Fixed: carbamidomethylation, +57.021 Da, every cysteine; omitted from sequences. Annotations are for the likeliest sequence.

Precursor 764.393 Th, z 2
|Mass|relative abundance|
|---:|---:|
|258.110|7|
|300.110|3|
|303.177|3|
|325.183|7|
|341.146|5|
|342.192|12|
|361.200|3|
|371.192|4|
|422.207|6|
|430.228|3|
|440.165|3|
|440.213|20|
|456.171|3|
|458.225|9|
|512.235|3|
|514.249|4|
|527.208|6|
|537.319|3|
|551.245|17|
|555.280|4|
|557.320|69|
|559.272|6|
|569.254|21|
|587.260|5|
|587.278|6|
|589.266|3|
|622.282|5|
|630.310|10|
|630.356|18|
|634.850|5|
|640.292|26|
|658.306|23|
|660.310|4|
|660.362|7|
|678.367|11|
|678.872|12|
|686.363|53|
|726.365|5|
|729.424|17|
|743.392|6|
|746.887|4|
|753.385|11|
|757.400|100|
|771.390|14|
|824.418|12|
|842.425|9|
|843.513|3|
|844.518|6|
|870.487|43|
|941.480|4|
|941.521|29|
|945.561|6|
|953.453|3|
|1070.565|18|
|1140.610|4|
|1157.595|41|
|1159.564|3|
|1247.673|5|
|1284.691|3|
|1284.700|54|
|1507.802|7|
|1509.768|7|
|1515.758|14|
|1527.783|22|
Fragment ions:
- y2, 361.200
- y4, 557.320
- y5, 686.363
- y6, 757.400
- y7, 870.487
- y8, 941.521
- y9, 1070.565
- y10, 1157.595
- b3, 258.110
- b4, 371.192
- b5, 458.225
- b7, 658.306
- b8, 771.390
- b9, 842.425
- b5-H2O, 440.213
- b6-H2O, 569.254
- b7-H2O, 640.292
- b8-H2O, 753.385
- b9-H2O, 824.418
- b10-H2O, 953.453
- a5, 430.228
- a7, 630.310
- a8, 743.392
- prec, 1527.783
Assignment: EAGLSEAIAEPVWR (prob. 99%)
Mods: none | Molecular formula: C68H106N18O22 | Calculated mass: 1526.7729 Da | Bonds covered: 9 of 13 | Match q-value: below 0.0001 | Protein match: chorismate mutase (CCNA_01173, A0A0H3C6N4) | Position in protein: 77-90 | Taxon: Caulobacter vibrioides | Residues whose order the peaks leave open: E1-G3, P11-V12, W13-R14

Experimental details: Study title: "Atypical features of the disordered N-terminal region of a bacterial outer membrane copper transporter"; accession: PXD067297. The biological source of the sample is Caulobacter vibrioides NA1000. Recorded for this sample: strain: NA1000; medium: PYE. The digest was prepared with trypsin. Analysis was carried out on timsTOF Pro.